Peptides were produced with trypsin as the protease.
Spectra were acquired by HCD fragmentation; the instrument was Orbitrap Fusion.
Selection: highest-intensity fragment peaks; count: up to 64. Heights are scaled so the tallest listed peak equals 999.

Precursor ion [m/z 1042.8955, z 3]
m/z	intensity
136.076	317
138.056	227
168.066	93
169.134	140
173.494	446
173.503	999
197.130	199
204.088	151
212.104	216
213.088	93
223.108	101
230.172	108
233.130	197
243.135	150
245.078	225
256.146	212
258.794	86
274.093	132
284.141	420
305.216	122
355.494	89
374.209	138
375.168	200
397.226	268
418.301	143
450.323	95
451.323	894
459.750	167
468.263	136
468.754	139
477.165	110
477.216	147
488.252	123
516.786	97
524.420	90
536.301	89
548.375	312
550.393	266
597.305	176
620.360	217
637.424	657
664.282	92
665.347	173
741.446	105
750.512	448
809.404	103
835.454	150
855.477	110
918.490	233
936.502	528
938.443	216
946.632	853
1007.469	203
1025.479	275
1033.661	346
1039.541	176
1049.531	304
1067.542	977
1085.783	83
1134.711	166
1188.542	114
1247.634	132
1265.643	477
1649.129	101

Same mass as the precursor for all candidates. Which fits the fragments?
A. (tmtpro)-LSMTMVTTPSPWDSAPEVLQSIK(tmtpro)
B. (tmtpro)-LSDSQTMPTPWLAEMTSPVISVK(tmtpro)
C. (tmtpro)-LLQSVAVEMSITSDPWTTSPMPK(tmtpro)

Candidate B: (tmtpro)-LSDSQTMPTPWLAEMTSPVISVK(tmtpro). Matched b and y ions by option: 2 for A, 13 for B and 3 for C.

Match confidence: 99%
Peak assignments: 451.323 (y1) | 550.393 (y2) | 637.424 (y3) | 750.512 (y4) | 946.632 (y6) | 1033.661 (y7) | 1134.711 (y8) | 418.301 (b1) | 620.360 (b3) | 835.454 (b5) | 936.502 (b6) | 1067.542 (b7) | 1265.643 (b9) | 918.490 (b6-H2O) | 1049.531 (b7-H2O) | 1247.634 (b9-H2O) | 1039.541 (a7) | 169.134 (int. PV-CO) | 197.130 (int. PV) | 256.146 (int. PW-CO) | 284.141 (int. PW) | 397.226 (int. PWL) | 468.263 (int. PWLA) | 597.305 (int. PWLAE) | 305.216 (tag ion)